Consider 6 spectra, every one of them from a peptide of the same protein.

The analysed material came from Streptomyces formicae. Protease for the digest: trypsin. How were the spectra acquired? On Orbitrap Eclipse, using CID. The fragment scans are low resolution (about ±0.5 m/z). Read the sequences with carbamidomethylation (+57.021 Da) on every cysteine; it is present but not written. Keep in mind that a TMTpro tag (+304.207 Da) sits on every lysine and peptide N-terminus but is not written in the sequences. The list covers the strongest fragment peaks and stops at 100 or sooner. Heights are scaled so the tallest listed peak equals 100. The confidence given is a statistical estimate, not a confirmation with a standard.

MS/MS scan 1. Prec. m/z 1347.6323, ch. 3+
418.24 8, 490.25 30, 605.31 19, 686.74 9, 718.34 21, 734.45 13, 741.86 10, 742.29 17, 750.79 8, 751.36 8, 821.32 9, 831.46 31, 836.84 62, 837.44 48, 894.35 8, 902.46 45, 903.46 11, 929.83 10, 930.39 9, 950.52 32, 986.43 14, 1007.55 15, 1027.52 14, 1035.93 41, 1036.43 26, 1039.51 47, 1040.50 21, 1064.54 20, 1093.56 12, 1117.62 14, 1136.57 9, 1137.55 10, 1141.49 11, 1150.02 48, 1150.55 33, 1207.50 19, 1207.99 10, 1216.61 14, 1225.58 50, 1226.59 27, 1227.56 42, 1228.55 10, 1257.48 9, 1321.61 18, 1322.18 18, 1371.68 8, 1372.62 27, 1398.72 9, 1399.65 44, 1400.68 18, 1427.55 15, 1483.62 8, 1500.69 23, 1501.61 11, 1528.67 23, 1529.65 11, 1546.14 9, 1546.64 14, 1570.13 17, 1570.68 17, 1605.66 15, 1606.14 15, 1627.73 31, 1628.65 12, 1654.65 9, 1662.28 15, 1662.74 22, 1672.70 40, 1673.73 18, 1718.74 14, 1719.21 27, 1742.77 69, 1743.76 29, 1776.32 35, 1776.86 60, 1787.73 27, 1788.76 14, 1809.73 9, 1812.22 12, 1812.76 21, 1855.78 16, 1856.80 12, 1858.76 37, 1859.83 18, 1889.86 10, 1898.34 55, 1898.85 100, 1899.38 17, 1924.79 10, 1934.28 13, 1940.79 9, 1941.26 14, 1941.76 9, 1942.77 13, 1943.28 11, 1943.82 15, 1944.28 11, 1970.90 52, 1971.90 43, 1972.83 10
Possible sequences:
1. ISQTSEGGYGDEVDLDVLADGDQFGEHALLDEDAR [firm]
Matched peaks:
m/z 418.24: b1
m/z 490.25: y4
m/z 605.31: y5 or a3
m/z 718.34: y6
m/z 734.45: b4
m/z 821.32: b5
m/z 831.46: y7
m/z 836.84: y15(2+)
m/z 894.35: y16(2+)
m/z 902.46: y8
m/z 903.46: y8 isotope
m/z 929.83: y17(2+)
m/z 950.52: b6
m/z 986.43: y18(2+)
m/z 1007.55: b7
m/z 1036.43: y19(2+)
m/z 1039.51: y9
m/z 1040.50: y9 isotope
m/z 1064.54: b8
m/z 1093.56: y20(2+)
m/z 1150.02: y21(2+)
m/z 1207.50: y22(2+) or y11-H2O
m/z 1225.58: y11
m/z 1226.59: y11 isotope
m/z 1227.56: b9
m/z 1228.55: b9 isotope
m/z 1321.61: y24(2+)
m/z 1371.68: a11
m/z 1372.62: y12
m/z 1398.72: y26-H2O(2+)
m/z 1399.65: b11
m/z 1400.68: b11 isotope
m/z 1500.69: y13
m/z 1501.61: y13 isotope
m/z 1528.67: b12
m/z 1529.65: b12 isotope
m/z 1546.64: y29(2+)
m/z 1570.68: b27(2+)
m/z 1605.66: b28(2+)
m/z 1627.73: b13
m/z 1628.65: b13 isotope
m/z 1654.65: y31(2+) or y15-H2O
m/z 1662.74: b29(2+)
m/z 1672.70: y15
m/z 1673.73: y15 isotope
m/z 1718.74: b30(2+)
m/z 1742.77: b14
m/z 1743.76: b14 isotope
m/z 1776.32: b31(2+)
m/z 1787.73: y16
m/z 1788.76: y16 isotope
m/z 1812.76: y34(2+)
m/z 1855.78: b15
m/z 1856.80: b15 isotope
m/z 1858.76: y17
m/z 1859.83: y17 isotope
m/z 1898.85: b33(2+)
m/z 1970.90: b16

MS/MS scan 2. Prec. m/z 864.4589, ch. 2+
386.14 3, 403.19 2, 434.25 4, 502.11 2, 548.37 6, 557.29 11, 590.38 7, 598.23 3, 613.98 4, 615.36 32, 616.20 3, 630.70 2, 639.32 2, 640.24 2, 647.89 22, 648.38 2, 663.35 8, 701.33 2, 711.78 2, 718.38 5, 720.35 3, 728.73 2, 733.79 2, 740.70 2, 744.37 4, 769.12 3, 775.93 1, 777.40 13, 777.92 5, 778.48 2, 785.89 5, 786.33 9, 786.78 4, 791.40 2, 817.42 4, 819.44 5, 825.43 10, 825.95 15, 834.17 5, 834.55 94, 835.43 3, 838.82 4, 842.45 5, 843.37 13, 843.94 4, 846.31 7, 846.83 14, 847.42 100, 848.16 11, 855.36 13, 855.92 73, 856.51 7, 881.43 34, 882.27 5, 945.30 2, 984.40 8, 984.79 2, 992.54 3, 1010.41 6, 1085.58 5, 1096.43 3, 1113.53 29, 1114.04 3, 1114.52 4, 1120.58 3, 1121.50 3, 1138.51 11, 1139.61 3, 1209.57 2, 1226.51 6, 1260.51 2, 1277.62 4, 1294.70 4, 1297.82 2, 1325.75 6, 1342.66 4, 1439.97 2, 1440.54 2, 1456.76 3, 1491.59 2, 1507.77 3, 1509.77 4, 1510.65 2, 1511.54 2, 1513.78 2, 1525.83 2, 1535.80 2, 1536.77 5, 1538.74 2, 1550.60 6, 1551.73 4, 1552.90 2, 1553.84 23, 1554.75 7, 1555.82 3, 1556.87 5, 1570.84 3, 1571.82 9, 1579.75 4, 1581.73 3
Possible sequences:
1. ERQEHELVNNR [firm]
Matched peaks:
m/z 386.14: y3-NH3
m/z 403.19: y3
m/z 434.25: b1
m/z 557.29: b6(2+)
m/z 590.38: b2
m/z 615.36: y5
m/z 616.20: y5 isotope
m/z 647.89: y10(2+)
m/z 701.33: b3-NH3
m/z 718.38: b3
m/z 744.37: y6
m/z 777.40: b10(2+)
m/z 819.44: a4
m/z 847.42: b4
m/z 855.92: precursor-H2O(2+)
m/z 881.43: y7
m/z 882.27: y7 isotope
m/z 984.40: b5
m/z 992.54: y8-H2O
m/z 1010.41: y8
m/z 1085.58: a6
m/z 1096.43: b6-NH3
m/z 1113.53: b6
m/z 1120.58: y9-H2O
m/z 1138.51: y9
m/z 1139.61: y9 isotope
m/z 1209.57: b7-NH3
m/z 1277.62: y10-NH3
m/z 1294.70: y10
m/z 1325.75: b8
m/z 1535.80: b10-H2O
m/z 1536.77: b10-NH3
m/z 1553.84: b10
m/z 1554.75: b10 isotope

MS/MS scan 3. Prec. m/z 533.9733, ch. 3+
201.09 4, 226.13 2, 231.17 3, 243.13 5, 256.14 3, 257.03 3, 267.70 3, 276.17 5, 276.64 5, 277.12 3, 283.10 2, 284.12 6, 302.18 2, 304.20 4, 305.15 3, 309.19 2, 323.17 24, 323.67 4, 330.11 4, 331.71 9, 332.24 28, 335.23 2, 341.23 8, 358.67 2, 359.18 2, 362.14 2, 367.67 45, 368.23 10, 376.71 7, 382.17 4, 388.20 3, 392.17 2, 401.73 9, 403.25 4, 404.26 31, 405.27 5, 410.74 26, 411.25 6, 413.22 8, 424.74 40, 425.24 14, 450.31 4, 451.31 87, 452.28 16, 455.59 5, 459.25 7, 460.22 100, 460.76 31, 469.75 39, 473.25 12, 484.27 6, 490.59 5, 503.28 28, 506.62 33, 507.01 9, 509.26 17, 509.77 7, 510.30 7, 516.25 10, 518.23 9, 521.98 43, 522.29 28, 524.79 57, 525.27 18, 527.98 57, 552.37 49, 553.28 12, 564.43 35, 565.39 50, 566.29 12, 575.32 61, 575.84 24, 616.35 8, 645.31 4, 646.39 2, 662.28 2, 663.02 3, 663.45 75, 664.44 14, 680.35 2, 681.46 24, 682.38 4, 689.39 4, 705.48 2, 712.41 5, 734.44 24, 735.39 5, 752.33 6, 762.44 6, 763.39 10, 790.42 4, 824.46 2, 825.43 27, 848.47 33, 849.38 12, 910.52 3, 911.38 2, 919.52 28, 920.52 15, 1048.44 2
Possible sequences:
1. M[Oxidation]LPWAETK [firm]
Matched peaks:
m/z 331.71: b3(2+)
m/z 376.71: y4(2+)
m/z 424.74: b4(2+)
m/z 451.31: y1
m/z 460.22: b5(2+)
m/z 469.75: y5(2+)
m/z 509.26: y6-H2O(2+)
m/z 518.23: y6(2+)
m/z 524.79: b6(2+)
m/z 527.98: precursor-H2O(3+)
m/z 552.37: y2
m/z 553.28: y2 isotope
m/z 565.39: b2
m/z 566.29: b2 isotope
m/z 575.32: b7(2+) or y7(2+)
m/z 663.45: y3-H2O
m/z 664.44: y3-H2O isotope
m/z 681.46: y3
m/z 682.38: y3 isotope
m/z 734.44: y4-H2O
m/z 848.47: b4
m/z 849.38: b4 isotope
m/z 919.52: b5
m/z 920.52: b5 isotope

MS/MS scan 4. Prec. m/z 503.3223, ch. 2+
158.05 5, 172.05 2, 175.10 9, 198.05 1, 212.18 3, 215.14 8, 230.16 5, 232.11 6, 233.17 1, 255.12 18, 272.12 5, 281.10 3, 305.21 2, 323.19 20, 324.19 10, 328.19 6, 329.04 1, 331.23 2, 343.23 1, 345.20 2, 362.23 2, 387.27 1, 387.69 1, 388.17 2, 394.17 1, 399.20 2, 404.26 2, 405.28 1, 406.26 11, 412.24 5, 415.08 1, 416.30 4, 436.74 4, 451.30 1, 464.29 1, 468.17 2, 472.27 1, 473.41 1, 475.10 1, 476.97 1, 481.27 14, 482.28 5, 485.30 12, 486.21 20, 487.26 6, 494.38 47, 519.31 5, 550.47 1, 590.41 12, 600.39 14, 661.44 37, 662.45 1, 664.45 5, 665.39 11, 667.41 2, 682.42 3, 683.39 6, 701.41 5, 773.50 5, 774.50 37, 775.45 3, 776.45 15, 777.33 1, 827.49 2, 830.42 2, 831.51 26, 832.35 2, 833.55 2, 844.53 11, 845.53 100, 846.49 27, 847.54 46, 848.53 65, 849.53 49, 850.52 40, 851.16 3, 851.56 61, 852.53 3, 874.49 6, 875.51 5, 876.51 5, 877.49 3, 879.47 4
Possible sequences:
1. TIAAIGR [firm]
Matched peaks:
m/z 158.05: y1-NH3
m/z 175.10: y1
m/z 215.14: y2-NH3
m/z 232.11: y2
m/z 328.19: y3-NH3
m/z 345.20: y3
m/z 406.26: b1
m/z 416.30: y4
m/z 494.38: precursor-H2O(2+)
m/z 519.31: b2
m/z 590.41: b3
m/z 600.39: y6
m/z 661.44: b4
m/z 662.45: b4 isotope
m/z 774.50: b5
m/z 775.45: b5 isotope
m/z 831.51: b6
m/z 832.35: b6 isotope

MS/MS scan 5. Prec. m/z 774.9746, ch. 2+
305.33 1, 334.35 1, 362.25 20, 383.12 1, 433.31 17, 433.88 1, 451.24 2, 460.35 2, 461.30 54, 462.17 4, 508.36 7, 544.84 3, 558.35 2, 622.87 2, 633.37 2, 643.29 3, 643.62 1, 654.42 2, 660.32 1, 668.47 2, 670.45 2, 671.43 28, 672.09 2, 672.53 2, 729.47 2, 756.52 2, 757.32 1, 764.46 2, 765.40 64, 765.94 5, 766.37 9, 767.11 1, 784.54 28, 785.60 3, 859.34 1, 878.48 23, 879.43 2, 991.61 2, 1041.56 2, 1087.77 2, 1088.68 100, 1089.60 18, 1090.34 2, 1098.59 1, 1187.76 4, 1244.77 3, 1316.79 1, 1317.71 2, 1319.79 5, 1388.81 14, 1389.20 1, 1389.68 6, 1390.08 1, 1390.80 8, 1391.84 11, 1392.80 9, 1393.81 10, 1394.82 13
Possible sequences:
1. GVPILPCGK [firm]
Matched peaks:
m/z 362.25: b1
m/z 433.31: a2 or y1-H2O
m/z 461.30: b2
m/z 462.17: b2 isotope
m/z 508.36: y2
m/z 544.84: y7(2+)
m/z 654.42: b4-NH3
m/z 668.47: y3
m/z 671.43: b4
m/z 756.52: a5
m/z 765.40: y4
m/z 765.94: precursor-H2O(2+)
m/z 784.54: b5
m/z 785.60: b5 isotope
m/z 878.48: y5
m/z 879.43: y5 isotope
m/z 1041.56: b7
m/z 1088.68: y7
m/z 1089.60: y7 isotope
m/z 1187.76: y8

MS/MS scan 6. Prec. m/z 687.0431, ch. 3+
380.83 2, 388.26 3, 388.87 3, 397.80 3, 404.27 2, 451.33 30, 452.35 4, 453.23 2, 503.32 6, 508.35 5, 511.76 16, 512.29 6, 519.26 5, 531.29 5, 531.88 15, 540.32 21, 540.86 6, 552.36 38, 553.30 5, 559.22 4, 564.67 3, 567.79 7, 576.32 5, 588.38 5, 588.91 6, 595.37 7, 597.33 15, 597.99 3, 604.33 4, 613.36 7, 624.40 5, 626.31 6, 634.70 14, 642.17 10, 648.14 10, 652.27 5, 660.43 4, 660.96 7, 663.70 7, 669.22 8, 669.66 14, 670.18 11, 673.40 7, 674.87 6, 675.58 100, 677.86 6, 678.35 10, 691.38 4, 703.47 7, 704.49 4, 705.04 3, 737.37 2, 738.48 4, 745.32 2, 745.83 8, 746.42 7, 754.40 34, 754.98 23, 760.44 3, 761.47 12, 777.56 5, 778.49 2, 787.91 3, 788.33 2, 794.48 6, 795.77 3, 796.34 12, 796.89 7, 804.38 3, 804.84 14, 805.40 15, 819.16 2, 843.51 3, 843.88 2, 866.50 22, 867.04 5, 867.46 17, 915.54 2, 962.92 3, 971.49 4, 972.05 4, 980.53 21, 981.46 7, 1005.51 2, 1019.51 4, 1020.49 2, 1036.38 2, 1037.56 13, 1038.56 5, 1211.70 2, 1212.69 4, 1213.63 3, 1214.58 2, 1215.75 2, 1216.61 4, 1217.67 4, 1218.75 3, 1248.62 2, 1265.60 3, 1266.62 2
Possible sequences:
1. VADLYNGPMNQTK [firm]
Matched peaks:
m/z 404.27: b1
m/z 451.33: y1
m/z 452.35: y1 isotope
m/z 511.76: y6(2+)
m/z 540.32: y7(2+)
m/z 552.36: y2
m/z 553.30: y2 isotope
m/z 597.33: y8(2+)
m/z 703.47: b4
m/z 704.49: b4 isotope
m/z 754.40: b11(2+)
m/z 794.48: y4
m/z 805.40: b12(2+)
m/z 866.50: b5
m/z 980.53: b6
m/z 981.46: b6 isotope
m/z 1037.56: b7
m/z 1038.56: b7 isotope
m/z 1265.60: b9
m/z 1266.62: b9 isotope

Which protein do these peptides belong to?
cAMP-binding proteins-catabolite gene activator and regulatory subunit of cAMP-dependent protein kinase (KY5_0683, A0A291Q1T7).

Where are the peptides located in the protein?
MLPWAETK (48-55), ISQTSEGGYGDEVDLDVLADGDQFGEHALLDEDAR (141-175), VADLYNGPMNQTK (270-282), ERQEHELVNNR (294-304), TIAAIGR (349-355), GVPILPCGK (379-387).

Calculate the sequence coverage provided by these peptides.
The covered part amounts to 83 of 470 residues (18%).